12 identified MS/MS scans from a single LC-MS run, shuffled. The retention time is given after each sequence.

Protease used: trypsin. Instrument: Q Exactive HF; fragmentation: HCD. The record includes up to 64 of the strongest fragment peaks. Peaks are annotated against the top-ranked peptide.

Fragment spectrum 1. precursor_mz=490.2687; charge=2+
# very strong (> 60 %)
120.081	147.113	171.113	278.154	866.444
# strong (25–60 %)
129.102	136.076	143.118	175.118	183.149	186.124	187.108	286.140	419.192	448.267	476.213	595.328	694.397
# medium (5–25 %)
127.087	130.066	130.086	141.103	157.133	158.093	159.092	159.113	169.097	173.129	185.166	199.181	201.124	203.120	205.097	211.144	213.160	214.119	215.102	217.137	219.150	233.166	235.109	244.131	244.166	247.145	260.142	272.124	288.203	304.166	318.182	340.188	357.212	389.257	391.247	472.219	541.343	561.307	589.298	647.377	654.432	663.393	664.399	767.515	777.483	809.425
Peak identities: 120.081 = immonium F; 129.102 = y1-H2O; 130.086 = y1-NH3; 143.118 = a2; 147.113 = y1; 171.113 = b2; 187.108 = internal DV-CO; 205.097 = internal FG; 215.102 = internal DV; 219.150 = internal VF-CO; 247.145 = internal VF; 260.142 = y2-H2O; 272.124 = internal GDV; 278.154 = y2; 286.140 = b3; 304.166 = internal VFG; 318.182 = internal FGI; 419.192 = internal GDVF; 561.307 = a6; 589.298 = b6; 595.328 = y5; 694.397 = y6; 809.425 = y7; 866.444 = y8
Rank 1: IGDVFGIMK (secure)
RT (min): 34.5

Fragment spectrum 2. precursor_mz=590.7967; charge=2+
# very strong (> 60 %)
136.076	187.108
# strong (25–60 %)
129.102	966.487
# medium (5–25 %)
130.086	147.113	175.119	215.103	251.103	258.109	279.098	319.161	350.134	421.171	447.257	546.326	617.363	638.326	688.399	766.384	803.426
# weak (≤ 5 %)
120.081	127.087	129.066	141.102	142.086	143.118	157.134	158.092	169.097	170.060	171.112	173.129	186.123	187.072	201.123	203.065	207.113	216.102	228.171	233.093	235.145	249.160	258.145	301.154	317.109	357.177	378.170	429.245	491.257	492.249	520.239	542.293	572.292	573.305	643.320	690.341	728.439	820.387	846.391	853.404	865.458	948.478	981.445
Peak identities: 129.102 = y1-H2O; 130.086 = y1-NH3; 136.076 = immonium Y; 143.118 = internal AV-CO; 147.113 = y1; 171.112 = internal AV; 186.123 = internal KG; 187.072 = internal DA; 187.108 = a2; 215.103 = b2; 228.171 = internal VK; 251.103 = internal YD-CO; 258.109 = internal DAA; 279.098 = internal YD; 301.154 = y3-H2O; 319.161 = y3; 350.134 = internal YDA; 357.177 = internal DAAV; 378.170 = b3; 421.171 = internal YDAA; 429.245 = y4-H2O; 447.257 = y4; 546.326 = y5; 617.363 = y6; 688.399 = y7; 803.426 = y8; 948.478 = y9-H2O; 966.487 = y9
Rank 1: DVYDAAVKGDK (secure)
RT (min): 16.0

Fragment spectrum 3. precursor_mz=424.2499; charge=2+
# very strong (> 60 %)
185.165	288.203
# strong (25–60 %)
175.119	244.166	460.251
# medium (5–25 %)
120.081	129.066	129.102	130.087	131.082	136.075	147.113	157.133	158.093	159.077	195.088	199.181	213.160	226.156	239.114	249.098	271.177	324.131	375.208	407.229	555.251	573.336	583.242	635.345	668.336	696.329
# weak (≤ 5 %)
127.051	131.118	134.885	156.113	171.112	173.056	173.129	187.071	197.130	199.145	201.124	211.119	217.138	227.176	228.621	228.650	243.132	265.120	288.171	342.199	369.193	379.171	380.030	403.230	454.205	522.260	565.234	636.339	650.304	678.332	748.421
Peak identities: 129.102 = y1-H2O; 130.087 = y1-NH3; 136.075 = immonium Y; 147.113 = y1; 185.165 = a2; 213.160 = b2; 226.156 = y2-H2O; 244.166 = y2; 407.229 = y3; 522.260 = y4; 635.345 = y5; 748.421 = y6
Rank 1: VIIDYPK (secure)
RT (min): 23.2

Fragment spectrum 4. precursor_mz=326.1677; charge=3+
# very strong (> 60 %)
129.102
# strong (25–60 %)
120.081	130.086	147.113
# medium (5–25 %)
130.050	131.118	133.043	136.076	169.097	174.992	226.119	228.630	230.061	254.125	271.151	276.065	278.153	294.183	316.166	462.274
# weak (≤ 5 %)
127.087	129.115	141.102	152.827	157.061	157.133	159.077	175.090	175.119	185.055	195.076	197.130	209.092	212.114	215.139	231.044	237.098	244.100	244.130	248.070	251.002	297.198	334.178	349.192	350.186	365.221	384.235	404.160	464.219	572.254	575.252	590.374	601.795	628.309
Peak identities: 129.102 = y1-H2O; 129.115 = immonium R; 130.086 = y1-NH3; 147.113 = y1; 254.125 = b2-NH3; 271.151 = b2; 278.153 = y2; 349.192 = y3; 384.235 = b3; 464.219 = y4; 575.252 = y5-H2O; 628.309 = b5
Rank 1: NRLEDAMK (secure)
RT (min): 14.8

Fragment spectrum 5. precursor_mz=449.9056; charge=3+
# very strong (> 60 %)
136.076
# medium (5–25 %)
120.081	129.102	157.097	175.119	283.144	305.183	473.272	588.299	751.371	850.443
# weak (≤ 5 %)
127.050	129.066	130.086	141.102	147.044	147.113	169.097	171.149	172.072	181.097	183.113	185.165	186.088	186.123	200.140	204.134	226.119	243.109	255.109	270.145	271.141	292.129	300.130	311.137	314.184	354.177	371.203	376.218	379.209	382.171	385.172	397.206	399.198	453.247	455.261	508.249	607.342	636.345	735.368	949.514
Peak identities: 120.081 = immonium F; 129.102 = a2; 157.097 = b2; 175.119 = y1; 186.088 = internal GAG; 200.140 = a3; 243.109 = internal AGN; 271.141 = internal GNV; 300.130 = internal GAGN; 371.203 = a5; 379.209 = y3; 382.171 = b5-NH3; 399.198 = b5; 508.249 = y4; 636.345 = y5; 751.371 = y6; 850.443 = y7; 949.514 = y8
Rank 1: VGAGNVVDKEGFR (secure)
Another precursor seems to contribute: YFDPATGK, 2+, precursor 449.72. Ions: 147.113 = y1; 204.134 = y2; 305.183 = y3; 311.137 = b2; 376.218 = y4; 473.272 = y5; 588.299 = y6; 735.368 = y7
RT (min): 18.3

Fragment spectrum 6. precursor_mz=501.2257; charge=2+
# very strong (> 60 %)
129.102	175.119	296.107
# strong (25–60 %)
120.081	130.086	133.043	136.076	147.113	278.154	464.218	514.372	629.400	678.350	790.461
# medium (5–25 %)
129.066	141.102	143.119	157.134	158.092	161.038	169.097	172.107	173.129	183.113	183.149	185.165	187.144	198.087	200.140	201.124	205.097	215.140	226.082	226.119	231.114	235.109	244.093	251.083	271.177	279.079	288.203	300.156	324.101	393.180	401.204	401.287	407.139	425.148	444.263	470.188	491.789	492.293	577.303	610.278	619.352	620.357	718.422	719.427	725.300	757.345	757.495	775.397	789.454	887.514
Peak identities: 129.102 = y1-H2O; 130.086 = y1-NH3; 133.043 = a1; 136.076 = immonium Y; 147.113 = y1; 278.154 = y2; 296.107 = a2; 300.156 = internal IAD; 324.101 = b2; 393.180 = y3; 401.204 = internal TIAD; 407.139 = b3-H2O; 425.148 = b3; 464.218 = y4; 577.303 = y5; 678.350 = y6
Rank 1: C[Carbamidomethyl]YTIADMK (secure)
RT (min): 22.5

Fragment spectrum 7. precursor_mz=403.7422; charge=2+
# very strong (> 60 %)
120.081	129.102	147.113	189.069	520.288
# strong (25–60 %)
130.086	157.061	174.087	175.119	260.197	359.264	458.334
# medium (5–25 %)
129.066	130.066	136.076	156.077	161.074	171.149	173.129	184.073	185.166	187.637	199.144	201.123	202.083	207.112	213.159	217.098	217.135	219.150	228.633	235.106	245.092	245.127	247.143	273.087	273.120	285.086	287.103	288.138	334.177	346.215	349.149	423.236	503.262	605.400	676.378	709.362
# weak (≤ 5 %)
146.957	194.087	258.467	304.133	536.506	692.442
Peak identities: 120.081 = immonium F; 129.102 = y1-H2O; 130.086 = y1-NH3; 147.113 = y1; 174.087 = a2; 184.073 = b2-H2O; 202.083 = b2; 260.197 = y2; 334.177 = internal SFV; 346.215 = internal FVV; 349.149 = b3; 359.264 = y3; 458.334 = y4; 605.400 = y5; 692.442 = y6
Rank 1: NSFVVIK (secure)
Another precursor seems to contribute: MGVPFTR, 2+, precursor 404.21. Ions: 175.119 = y1; 189.069 = b2; 288.138 = b3; 423.236 = y3; 520.288 = y4; 676.378 = y6
RT (min): 24.5

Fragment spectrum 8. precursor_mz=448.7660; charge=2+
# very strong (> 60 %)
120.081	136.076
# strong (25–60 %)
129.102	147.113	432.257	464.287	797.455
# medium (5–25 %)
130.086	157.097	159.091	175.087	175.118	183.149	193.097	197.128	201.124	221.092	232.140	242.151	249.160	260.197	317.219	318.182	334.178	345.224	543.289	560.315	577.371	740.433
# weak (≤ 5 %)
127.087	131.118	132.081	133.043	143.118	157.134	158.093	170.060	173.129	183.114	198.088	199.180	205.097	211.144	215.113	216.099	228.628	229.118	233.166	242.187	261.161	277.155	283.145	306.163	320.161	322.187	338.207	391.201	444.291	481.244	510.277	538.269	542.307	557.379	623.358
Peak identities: 120.081 = immonium F; 129.102 = a2; 130.086 = y1-NH3; 136.076 = immonium Y; 147.113 = y1; 157.097 = b2; 193.097 = internal GY-CO; 205.097 = internal FG; 221.092 = internal GY; 233.166 = internal LF-CO; 242.187 = y2-H2O; 249.160 = internal YL-CO; 260.197 = y2; 261.161 = internal LF; 277.155 = internal YL; 317.219 = y3; 318.182 = internal LFG; 320.161 = b3; 334.178 = internal GYL; 464.287 = y4; 481.244 = internal GYLF; 577.371 = y5; 740.433 = y6; 797.455 = y7
Rank 1: VGYLFGLK (secure)
RT (min): 35.1

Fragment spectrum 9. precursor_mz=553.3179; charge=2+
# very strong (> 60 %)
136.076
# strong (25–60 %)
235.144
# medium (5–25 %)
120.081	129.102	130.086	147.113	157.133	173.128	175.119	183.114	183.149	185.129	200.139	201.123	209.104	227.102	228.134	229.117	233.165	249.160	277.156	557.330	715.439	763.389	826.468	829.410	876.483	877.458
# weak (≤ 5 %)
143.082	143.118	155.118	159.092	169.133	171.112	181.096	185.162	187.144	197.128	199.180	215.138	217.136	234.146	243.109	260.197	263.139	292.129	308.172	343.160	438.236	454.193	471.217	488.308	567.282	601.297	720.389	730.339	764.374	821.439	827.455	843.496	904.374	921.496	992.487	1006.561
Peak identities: 129.102 = y1-H2O; 130.086 = y1-NH3; 136.076 = immonium Y; 147.113 = y1; 235.144 = a2; 260.197 = y2; 263.139 = b2; 343.160 = internal NID; 471.217 = internal QNID; 488.308 = y4; 601.297 = b5-NH3; 715.439 = y6; 826.468 = y7-NH3; 829.410 = b7-NH3; 843.496 = y7; 1006.561 = y8
Rank 1: VYQNIDLIK (secure)
RT (min): 27.4

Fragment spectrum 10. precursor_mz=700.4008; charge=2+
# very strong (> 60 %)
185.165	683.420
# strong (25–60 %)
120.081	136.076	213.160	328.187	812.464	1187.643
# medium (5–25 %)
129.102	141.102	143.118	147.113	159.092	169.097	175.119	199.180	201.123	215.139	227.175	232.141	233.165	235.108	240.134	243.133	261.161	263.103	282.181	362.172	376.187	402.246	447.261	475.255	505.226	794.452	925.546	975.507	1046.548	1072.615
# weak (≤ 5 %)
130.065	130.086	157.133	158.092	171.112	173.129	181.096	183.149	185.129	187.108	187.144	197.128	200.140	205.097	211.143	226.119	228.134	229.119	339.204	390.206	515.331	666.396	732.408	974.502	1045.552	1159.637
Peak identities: 120.081 = immonium F; 141.102 = internal PA-CO; 143.118 = internal LG-CO; 157.133 = internal AL-CO; 158.092 = y1-NH3; 169.097 = internal PA; 171.112 = internal LG; 175.119 = y1; 185.129 = internal AL; 185.165 = a2; 213.160 = b2; 215.139 = internal LE-CO; 228.134 = internal GIG; 232.141 = y2; 233.165 = internal FL-CO; 235.108 = internal DF-CO; 243.133 = internal LE; 261.161 = internal FL; 263.103 = internal DF; 282.181 = internal PAL; 328.187 = b3; 339.204 = internal PALG; 362.172 = internal VDF; 376.187 = internal DFL; 402.246 = y4; 447.261 = a4; 475.255 = b4; 505.226 = internal DFLE; 515.331 = y5; 666.396 = y7-NH3; 683.420 = y7; 794.452 = y8-H2O; 812.464 = y8; 925.546 = y9; 1072.615 = y10; 1187.643 = y11
Rank 1: LVDFLEPALGIGR (secure)
RT (min): 43.3

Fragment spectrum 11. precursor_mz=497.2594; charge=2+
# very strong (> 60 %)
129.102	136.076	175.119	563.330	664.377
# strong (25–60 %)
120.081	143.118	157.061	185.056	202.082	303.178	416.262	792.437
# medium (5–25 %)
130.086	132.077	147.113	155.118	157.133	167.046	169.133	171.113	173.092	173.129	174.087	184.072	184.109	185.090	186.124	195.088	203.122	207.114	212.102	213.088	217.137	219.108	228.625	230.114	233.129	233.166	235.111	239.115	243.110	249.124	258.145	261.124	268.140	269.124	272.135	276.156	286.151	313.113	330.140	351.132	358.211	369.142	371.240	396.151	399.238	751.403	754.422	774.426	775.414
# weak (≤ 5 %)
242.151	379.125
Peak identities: 120.081 = immonium F; 174.087 = a2; 175.119 = y1; 184.072 = b2-H2O; 185.056 = b2-NH3; 202.082 = b2; 212.102 = internal QT-H2O; 230.114 = internal QT; 242.151 = internal IQ; 243.110 = internal NQ; 249.124 = internal TF; 286.151 = y2-NH3; 303.178 = y2; 313.113 = b3-NH3; 330.140 = b3; 399.238 = y3-NH3; 416.262 = y3; 563.330 = y4; 664.377 = y5; 774.426 = y6-H2O; 775.414 = y6-NH3; 792.437 = y6
Rank 1: SNQTFIQR (secure)
RT (min): 16.6

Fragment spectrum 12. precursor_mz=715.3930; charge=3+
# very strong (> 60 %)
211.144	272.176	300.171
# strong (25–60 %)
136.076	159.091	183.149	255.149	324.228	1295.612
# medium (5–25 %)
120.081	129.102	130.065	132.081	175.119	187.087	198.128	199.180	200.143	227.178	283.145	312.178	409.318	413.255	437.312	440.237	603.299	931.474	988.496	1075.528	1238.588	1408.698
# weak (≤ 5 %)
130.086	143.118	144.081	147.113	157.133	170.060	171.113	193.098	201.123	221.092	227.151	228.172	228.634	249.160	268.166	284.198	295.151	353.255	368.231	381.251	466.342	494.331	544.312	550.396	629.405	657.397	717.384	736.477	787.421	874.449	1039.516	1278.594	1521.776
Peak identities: 136.076 = immonium Y; 143.118 = internal IG-CO; 159.091 = immonium W; 171.113 = internal IG; 175.119 = y1; 183.149 = internal IP-CO; 193.098 = internal GY-CO; 211.144 = internal IP; 221.092 = internal GY; 272.176 = a2; 284.198 = internal LIG; 295.151 = y2-NH3; 300.171 = b2; 312.178 = y2; 324.228 = internal LIP; 413.255 = b3; 437.312 = internal LIPL; 440.237 = y3; 494.331 = internal PLLIG; 603.299 = y4; 657.397 = internal PLLIGY; 736.477 = b6; 787.421 = y6; 874.449 = y7; 931.474 = y8; 988.496 = y9; 1075.528 = y10; 1238.588 = y11; 1278.594 = y12-NH3; 1295.612 = y12; 1408.698 = y13; 1521.776 = y14
Rank 1: WLIPLLIGYSGGSAIYQHR (secure)
RT (min): 47.1